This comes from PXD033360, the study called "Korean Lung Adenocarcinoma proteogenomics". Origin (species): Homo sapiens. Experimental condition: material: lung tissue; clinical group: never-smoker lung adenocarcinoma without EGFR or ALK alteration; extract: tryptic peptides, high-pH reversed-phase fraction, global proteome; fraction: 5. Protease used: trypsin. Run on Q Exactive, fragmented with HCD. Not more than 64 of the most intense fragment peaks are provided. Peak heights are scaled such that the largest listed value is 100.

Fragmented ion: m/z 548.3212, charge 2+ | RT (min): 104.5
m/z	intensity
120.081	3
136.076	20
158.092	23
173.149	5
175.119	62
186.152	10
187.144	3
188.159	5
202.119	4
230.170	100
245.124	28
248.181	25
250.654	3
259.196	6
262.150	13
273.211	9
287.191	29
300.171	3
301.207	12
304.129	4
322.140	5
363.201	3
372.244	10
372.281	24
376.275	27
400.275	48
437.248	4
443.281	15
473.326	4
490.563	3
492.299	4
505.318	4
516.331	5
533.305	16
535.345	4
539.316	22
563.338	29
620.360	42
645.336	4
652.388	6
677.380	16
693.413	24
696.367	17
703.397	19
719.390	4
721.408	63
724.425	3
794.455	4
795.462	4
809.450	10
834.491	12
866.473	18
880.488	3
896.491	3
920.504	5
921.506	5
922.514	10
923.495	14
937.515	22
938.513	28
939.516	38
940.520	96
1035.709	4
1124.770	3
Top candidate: [TMT6plex]-GIYGTISR
Confidence: almost certain
Modifications: a TMT 6/10/11-plex tag on the N-terminus
Cleavages seen: 7 of 7
Species: Homo sapiens
Interpreted peaks:
m/z 136.076: immonium Y
m/z 158.092: y1-NH3
m/z 175.119: y1
m/z 230.170: cleaved tag
m/z 245.124: y2-NH3
m/z 259.196: a1
m/z 262.150: y2
m/z 287.191: b1
m/z 304.129: YGT-H2O internal
m/z 322.140: YGT internal
m/z 372.281: a2
m/z 400.275: b2
m/z 533.305: y5
m/z 535.345: a3
m/z 539.316: precursor-H2O^2+
m/z 563.338: b3
m/z 620.360: b4
m/z 693.413: a5
m/z 696.367: y6
m/z 703.397: b5-H2O
m/z 721.408: b5
m/z 809.450: y7
m/z 834.491: b6